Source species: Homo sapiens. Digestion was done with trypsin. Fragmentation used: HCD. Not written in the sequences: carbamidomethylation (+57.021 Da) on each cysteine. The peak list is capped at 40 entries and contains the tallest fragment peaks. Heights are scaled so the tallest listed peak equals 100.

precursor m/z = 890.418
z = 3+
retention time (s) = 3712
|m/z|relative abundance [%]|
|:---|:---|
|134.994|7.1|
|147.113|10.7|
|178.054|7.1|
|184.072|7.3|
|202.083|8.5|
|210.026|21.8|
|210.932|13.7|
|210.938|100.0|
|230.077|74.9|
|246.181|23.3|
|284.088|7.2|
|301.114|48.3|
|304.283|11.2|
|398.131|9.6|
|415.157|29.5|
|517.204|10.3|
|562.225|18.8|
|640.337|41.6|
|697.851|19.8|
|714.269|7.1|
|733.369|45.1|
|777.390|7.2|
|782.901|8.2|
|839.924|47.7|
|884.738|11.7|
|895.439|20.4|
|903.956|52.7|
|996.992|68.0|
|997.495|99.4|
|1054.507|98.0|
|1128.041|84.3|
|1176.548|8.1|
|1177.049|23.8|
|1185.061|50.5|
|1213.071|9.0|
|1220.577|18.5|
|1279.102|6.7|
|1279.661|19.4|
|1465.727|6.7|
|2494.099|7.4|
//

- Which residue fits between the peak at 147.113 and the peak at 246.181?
  The match is valine (V): gap 99.068, residue mass 99.068.

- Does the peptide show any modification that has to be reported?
  Nope.

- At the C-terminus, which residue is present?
  K, that is, lysine.

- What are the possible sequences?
  NDANFDWQNVADFRDAGGSLTEVK
Confidence: 0.99

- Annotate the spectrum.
  147.11 y1 | 202.08 a2 | 230.08 b2 | 246.18 y2 | 284.09 b3-NH3 | 301.11 b3 | 398.13 b4-NH3 | 415.16 b4 | 562.23 b5 | 640.34 y12^2+ | 697.85 y13^2+ | 733.37 y14^2+ | 782.90 y15^2+ | 839.92 y16^2+ | 884.74 precursor-NH3^3+ | 895.44 y17-NH3^2+ | 903.96 y17^2+ | 996.99 y18^2+ | 997.50 y18^2+ 13C | 1054.51 y19^2+ | 1128.04 y20^2+ | 1176.55 y21-NH3^2+ | 1185.06 y21^2+ | 1220.58 y22^2+ | 1279.66 y12 | 1465.73 y14

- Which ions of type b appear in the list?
  b2, b3, b4 and b5.

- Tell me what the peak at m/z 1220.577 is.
  Assignment for m/z 1220.577: y22^2+, i.e. the last 22 residues (ANFDWQNVADFRDAGGSLTEVK), charge 2+.

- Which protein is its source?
  Myb/SANT-like DNA-binding domain-containing protein 4 (MSANTD4, Q8NCY6), residues 119 to 142.

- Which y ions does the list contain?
  y1, y2, y12, y13, y14, y15, y16, y17, y18, y19, y20, y21 and y22.